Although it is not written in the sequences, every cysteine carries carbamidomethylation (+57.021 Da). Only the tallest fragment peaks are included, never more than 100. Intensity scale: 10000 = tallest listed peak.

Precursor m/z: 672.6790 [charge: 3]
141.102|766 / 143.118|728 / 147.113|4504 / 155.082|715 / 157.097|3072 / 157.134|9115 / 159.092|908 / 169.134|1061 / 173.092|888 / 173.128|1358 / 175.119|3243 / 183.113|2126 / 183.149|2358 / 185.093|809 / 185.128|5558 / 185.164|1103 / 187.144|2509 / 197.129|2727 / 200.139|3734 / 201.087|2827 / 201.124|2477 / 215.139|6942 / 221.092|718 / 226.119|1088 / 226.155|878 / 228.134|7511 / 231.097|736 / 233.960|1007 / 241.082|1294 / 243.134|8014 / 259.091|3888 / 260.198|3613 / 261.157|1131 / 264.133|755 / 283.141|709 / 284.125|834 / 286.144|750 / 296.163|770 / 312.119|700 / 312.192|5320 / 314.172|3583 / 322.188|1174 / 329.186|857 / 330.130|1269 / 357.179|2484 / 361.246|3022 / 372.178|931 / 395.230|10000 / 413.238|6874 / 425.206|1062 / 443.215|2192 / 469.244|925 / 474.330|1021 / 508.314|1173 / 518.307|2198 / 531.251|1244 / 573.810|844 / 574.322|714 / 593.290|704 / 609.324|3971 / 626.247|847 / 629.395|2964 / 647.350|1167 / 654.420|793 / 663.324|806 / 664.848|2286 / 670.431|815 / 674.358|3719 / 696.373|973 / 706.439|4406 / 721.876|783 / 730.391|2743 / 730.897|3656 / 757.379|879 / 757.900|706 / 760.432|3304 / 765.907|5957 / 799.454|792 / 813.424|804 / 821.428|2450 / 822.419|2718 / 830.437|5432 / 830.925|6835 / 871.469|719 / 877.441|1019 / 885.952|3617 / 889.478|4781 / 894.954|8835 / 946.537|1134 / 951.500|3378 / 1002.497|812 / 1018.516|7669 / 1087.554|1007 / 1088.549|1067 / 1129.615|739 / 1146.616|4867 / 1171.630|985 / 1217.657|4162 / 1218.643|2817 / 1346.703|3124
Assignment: (carb)-ALEEALEAKEELERTNK [99%]
PTMs: carbamylation on the N-terminus; Monoisotopic mass: 2015.0171 Da; Mass error: -1.0 ppm; Backbone bonds with an ion: 15 of 16; Protein match: Myosin-11 (MYH11, P35749); Protein positions: 1491-1507; Organism: Homo sapiens; Order not fixed by the main ion series: R14-T15
Peaks accounted for: {"894.954": "y15²⁺", "1018.516": "y8", "228.134": "b2", "765.907": "y13²⁺", "830.437": "y14²⁺", "1146.616": "y9", "889.478": "y7", "147.113": "y1", "1217.657": "y10", "609.324": "y10²⁺", "200.139": "a2", "730.897": "y12²⁺ isotope", "885.952": "y15-H2O²⁺", "314.172": "internal EAL", "951.500": "y16²⁺", "760.432": "y6", "1346.703": "y11", "730.391": "y12²⁺", "357.179": "b3", "821.428": "y14-H2O²⁺", "664.848": "y11-H2O²⁺", "518.307": "y4", "443.215": "internal LEEA", "330.130": "internal EEA", "647.350": "y5", "261.157": "y2", "372.178": "internal LEE", "173.092": "y3-NH3²⁺", "329.186": "a3", "573.810": "y9²⁺", "721.876": "y12-NH3²⁺", "296.163": "internal EAL-H2O", "871.469": "y7-H2O", "312.119": "internal EEA-H2O"}

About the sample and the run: The analysed material came from Homo sapiens. Sample conditions: material: lung tissue; clinical group: lung squamous cell carcinoma tumor; method: label-free LC-MS/MS, Q Exactive, basic reversed-phase fractionation; fraction: bRPLC fraction 07. Proteins were cut into peptides with trypsin. These are HCD spectra.